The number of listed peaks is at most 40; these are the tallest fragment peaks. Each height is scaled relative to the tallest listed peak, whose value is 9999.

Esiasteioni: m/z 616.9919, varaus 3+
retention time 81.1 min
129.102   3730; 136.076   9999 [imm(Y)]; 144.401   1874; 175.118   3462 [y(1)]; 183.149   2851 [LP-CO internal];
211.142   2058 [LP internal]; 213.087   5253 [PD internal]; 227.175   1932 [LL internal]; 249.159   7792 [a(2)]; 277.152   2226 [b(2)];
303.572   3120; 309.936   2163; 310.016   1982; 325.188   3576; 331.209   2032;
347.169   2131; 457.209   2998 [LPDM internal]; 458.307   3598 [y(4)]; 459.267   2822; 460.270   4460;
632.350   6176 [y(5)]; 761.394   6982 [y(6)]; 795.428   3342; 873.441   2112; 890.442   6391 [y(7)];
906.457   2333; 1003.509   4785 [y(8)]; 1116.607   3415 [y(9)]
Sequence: YLPDMLLLEEC(+71.04)GLLR [confident, 99%]
Modified residues: propionamide on C11
Calculated mass: 1847.9525 Da
Precursor mass error: +0.7 ppm
Share of listed intensity explained: 66%
Backbone bonds with an ion: 8 of 14
From protein: Catechol O-methyltransferase (COMT, A7MBI7)

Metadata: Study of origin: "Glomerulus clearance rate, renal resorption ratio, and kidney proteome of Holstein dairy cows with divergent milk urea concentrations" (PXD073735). Organism: Bos taurus. Sample conditions: strain: German Holstein; material: kidney cortex and medulla; medium: total mixed ration, 15% crude protein. The protease used was trypsin. Data acquired on Q Exactive HF.